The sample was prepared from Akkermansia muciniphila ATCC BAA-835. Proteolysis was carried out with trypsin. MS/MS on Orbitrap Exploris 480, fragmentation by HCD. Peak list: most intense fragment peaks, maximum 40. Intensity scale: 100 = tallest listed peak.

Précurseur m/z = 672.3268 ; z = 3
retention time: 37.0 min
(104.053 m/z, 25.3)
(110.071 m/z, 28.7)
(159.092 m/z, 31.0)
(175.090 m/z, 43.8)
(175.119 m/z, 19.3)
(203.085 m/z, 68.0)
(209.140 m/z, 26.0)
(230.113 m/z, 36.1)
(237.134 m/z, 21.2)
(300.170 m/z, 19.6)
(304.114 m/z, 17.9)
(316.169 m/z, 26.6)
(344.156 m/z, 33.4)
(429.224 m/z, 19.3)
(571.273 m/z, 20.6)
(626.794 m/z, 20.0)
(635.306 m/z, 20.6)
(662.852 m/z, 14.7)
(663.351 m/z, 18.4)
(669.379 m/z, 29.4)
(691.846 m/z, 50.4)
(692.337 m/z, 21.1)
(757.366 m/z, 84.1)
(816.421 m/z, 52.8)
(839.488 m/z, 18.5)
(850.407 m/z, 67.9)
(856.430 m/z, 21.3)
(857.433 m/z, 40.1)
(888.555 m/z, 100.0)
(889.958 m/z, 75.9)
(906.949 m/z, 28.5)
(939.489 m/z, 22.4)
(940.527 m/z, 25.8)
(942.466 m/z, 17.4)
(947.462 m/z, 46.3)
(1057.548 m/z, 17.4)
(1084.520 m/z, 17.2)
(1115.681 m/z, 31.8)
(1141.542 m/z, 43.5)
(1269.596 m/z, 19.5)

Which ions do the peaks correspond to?
175.119 -> y1, 816.421 -> y8, 947.462 -> y9, 1084.520 -> y10, 1141.542 -> y11, 571.273 -> y11 2+, 1269.596 -> y12, 635.306 -> y12 2+, 691.846 -> y13 2+, 757.366 -> y14 2+, 850.407 -> y15 2+, 906.949 -> y16 2+, 942.466 -> y17 2+, 203.085 -> b2, 316.169 -> b3, 626.794 -> y12-NH3 2+, 175.090 -> a2, 300.170 -> int(LW), 104.053 -> imm(M), 110.071 -> imm(H), 159.092 -> imm(W)

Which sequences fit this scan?
#1 MALWMLQGHMGEAEAIAR [secure, 99%]

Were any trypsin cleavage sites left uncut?
No, none.

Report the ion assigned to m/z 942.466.
The peak at m/z 942.466 is y17 2+: the last 17 residues (ALWMLQGHMGEAEAIAR), charge 2+.

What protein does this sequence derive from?
Recombination protein RecR (recR, B2UKM6), residues 31 to 48.

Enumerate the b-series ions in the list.
b2 and b3.